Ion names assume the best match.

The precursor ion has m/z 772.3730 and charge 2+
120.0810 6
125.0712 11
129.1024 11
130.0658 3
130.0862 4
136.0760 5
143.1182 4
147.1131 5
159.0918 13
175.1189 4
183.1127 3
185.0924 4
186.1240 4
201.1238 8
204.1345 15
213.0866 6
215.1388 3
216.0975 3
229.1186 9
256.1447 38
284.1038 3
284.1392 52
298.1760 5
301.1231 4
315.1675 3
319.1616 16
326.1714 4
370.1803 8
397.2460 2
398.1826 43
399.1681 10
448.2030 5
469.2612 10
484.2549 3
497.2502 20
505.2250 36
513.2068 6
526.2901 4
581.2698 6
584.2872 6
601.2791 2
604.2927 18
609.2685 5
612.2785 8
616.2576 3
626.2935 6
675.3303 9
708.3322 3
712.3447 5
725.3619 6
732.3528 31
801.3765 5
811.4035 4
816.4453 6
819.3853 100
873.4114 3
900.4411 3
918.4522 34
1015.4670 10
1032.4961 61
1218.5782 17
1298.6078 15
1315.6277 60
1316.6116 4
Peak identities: {"147.1131": "y1 +K", "204.1345": "y2 +G", "319.1616": "y3 +D", "448.2030": "y4 +E", "505.2250": "y5 +G", "604.2927": "y6 +V", "675.3303": "y7 +A", "732.3528": "y8 +G", "819.3853": "y9 +S", "918.4522": "y10 +V", "1032.4961": "y11 +N", "1218.5782": "y12 +W", "1315.6277": "y13 +P", "229.1186": "b2 +ID", "326.1714": "b3 +P", "626.2935": "b5 +WN", "725.3619": "b6 +V", "129.1024": "y1-H2O", "130.0862": "y1-NH3", "186.1240": "y2-H2O", "801.3765": "y9-H2O", "900.4411": "y10-H2O", "1015.4670": "y11-NH3", "601.2791": "y12-NH3(2+)", "1298.6078": "y13-NH3", "609.2685": "b5-NH3", "708.3322": "b6-NH3", "201.1238": "a2", "298.1760": "a3", "185.0924": "DP-CO internal", "213.0866": "DP internal", "216.0975": "SGA internal", "256.1447": "PW-CO internal", "284.1392": "PW internal", "315.1675": "VSGA internal", "398.1826": "PWN internal", "399.1681": "DPW internal", "497.2502": "PWNV internal", "513.2068": "DPWN internal", "584.2872": "PWNVS internal", "159.0918": "W immonium"}
Peptide: IDPWNVSGAVGEDGK 99%
Calculated mass: 1542.7314 Da; Share of listed intensity explained: 86%; Backbone bonds with an ion: 13 of 14; Stretches of unproven order: I1-D2

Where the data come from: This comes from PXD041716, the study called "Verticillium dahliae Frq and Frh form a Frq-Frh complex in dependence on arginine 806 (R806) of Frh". The sample material stems from Verticillium dahliae JR2. Sample conditions: strain: JR2; material: mycelium; medium: simulated xylem medium; time: 2 days; extract: GFP pull-down eluate. The proteins had been digested by trypsin. Mass spectrometer used: Q Exactive HF. Multiply charged fragments may be listed at their singly charged m/z, since the data were charge-deconvoluted.